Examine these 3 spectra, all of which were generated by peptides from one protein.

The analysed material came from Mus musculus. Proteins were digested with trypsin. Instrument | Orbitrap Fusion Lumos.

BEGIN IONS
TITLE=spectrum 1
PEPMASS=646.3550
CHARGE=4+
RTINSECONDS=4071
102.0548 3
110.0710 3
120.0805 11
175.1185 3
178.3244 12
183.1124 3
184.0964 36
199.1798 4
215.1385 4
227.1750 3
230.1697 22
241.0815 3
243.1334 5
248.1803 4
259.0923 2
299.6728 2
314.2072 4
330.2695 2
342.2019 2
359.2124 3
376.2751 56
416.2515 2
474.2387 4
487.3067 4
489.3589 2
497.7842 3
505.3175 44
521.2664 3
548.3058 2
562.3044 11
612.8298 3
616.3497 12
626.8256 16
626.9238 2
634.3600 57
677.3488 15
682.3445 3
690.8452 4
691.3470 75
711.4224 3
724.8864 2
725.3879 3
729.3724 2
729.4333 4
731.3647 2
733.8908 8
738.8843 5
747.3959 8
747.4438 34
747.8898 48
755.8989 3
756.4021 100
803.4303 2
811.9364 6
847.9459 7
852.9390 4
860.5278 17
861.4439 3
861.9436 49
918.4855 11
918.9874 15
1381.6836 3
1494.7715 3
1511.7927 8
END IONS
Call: [+229.1629]-EDK[+229.1629]YEEEIK[+100.0160]LLEEK[+229.1629] - 90%
Fragment assignments: 376.2751 (y1), 505.3175 (y2), 634.3600 (y3), 747.4438 (y4), 860.5278 (y5), 359.2124 (b1), 474.2387 (b2), 416.2515 (b3²⁺), 497.7842 (b4²⁺), 562.3044 (b5²⁺), 626.8256 (b6²⁺), 1381.6836 (b7), 691.3470 (b7²⁺), 1494.7715 (b8), 747.8898 (b8²⁺), 861.9436 (b9²⁺), 918.4855 (b10²⁺), 487.3067 (y2-H2O), 616.3497 (y3-H2O), 729.4333 (y4-H2O), 682.3445 (b7-H2O²⁺), 738.8843 (b8-H2O²⁺), 852.9390 (b9-H2O²⁺), 199.1798 (int(LL-CO)), 215.1385 (int(EI-CO)), 227.1750 (int(LL)), 241.0815 (int(EE-H2O)), 243.1334 (int(EI)), 259.0923 (int(EE)), 314.2072 (int(IK[+100.0160]-CO)), 342.2019 (int(IK[+100.0160])), 102.0548 (imm(E)), 230.1697 (whole tag), 918.9874 (b10²⁺ 13C)

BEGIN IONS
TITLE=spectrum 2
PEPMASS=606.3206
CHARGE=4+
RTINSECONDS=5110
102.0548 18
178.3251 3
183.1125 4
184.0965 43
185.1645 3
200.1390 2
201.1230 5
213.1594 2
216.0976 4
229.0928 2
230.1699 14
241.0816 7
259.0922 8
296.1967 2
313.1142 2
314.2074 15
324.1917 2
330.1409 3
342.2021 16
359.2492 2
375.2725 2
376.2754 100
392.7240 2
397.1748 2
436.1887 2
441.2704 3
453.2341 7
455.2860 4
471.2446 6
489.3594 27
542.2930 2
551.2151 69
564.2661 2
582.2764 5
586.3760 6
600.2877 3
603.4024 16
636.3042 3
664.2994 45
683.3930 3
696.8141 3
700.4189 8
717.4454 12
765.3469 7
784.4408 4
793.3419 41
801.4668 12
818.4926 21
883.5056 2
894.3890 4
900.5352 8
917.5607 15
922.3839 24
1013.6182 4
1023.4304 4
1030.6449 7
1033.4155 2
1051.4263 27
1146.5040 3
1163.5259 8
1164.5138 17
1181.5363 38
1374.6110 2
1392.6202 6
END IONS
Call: [+229.1629]-C[+45.9877]GDLEEELK[+100.0160]IVTNNLK[+229.1629] - 90%
Fragment assignments: 376.2754 (y1), 489.3594 (y2), 603.4024 (y3), 717.4454 (y4), 818.4926 (y5), 917.5607 (y6), 1030.6449 (y7), 436.1887 (b2), 551.2151 (b3), 664.2994 (b4), 793.3419 (b5), 922.3839 (b6), 1051.4263 (b7), 1164.5138 (b8), 1392.6202 (b9), 696.8141 (b9²⁺), 359.2492 (y1-NH3), 586.3760 (y3-NH3), 700.4189 (y4-NH3), 801.4668 (y5-NH3), 900.5352 (y6-NH3), 1013.6182 (y7-NH3), 1033.4155 (b7-H2O), 1146.5040 (b8-H2O), 1374.6110 (b9-H2O), 636.3042 (a4), 765.3469 (a5), 894.3890 (a6), 1023.4304 (a7), 183.1125 (int(VT-H2O)), 185.1645 (int(IV-CO)), 201.1230 (int(VT)), 213.1594 (int(IV)), 216.0976 (int(TN)), 229.0928 (int(NN)), 241.0816 (int(EE-H2O)), 259.0922 (int(EE)), 296.1967 (int(IVT-H2O)), 314.2074 (int(IVT)), 330.1409 (int(TNN)), 342.2021 (int(LK[+100.0160])), 441.2704 (int(K[+100.0160]IV)), 453.2341 (int(ELK[+100.0160]-H2O)), 455.2860 (int(LK[+100.0160]I)), 471.2446 (int(ELK[+100.0160])), 600.2877 (int(EELK[+100.0160])), 102.0548 (imm(E)), 230.1699 (whole tag)

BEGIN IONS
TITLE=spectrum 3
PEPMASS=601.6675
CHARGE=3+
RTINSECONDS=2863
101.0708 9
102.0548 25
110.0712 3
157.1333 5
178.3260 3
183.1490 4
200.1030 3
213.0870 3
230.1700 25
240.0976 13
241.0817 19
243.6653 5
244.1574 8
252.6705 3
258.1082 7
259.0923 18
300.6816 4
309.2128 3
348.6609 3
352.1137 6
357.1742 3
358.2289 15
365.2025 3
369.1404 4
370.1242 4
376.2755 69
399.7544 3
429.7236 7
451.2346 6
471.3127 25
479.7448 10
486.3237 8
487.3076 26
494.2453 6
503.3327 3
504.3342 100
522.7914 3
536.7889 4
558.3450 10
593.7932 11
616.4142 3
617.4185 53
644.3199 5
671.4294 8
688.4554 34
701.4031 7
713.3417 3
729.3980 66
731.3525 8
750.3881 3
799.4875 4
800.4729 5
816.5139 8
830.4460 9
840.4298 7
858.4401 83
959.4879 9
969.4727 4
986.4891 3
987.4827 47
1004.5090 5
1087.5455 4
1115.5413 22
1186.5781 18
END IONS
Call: [+229.1629]-QLEEEQ[+0.9840]QALQK[+229.1629] - 99%
Fragment assignments: 376.2755 (y1), 504.3342 (y2), 252.6705 (y2²⁺), 617.4185 (y3), 309.2128 (y3²⁺), 688.4554 (y4), 816.5139 (y5), 358.2289 (b1), 471.3127 (b2), 729.3980 (b4), 858.4401 (b5), 987.4827 (b6), 1115.5413 (b7), 1186.5781 (b8), 486.3237 (y2-H2O), 487.3076 (y2-NH3), 244.1574 (y2-NH3²⁺), 671.4294 (y4-NH3), 799.4875 (y5-NH3), 840.4298 (b5-H2O), 969.4727 (b6-H2O), 701.4031 (a4), 830.4460 (a5), 959.4879 (a6), 1087.5455 (a7), 200.1030 (int(QA)), 241.0817 (int(EE-H2O)), 258.1082 (int(Q[+0.9840]Q)), 259.0923 (int(EE)), 101.0708 (imm(Q)), 102.0548 (imm(E)), 230.1700 (whole tag)

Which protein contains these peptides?
Tropomyosin beta chain (Tpm2, P58774).

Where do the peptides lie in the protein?
QLEEEQQALQK (38-48), CGDLEEELKIVTNNLK (190-205), EDKYEEEIKLLEEK (218-231).

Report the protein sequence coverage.
They account for 41 of the protein's 284 residues (14%).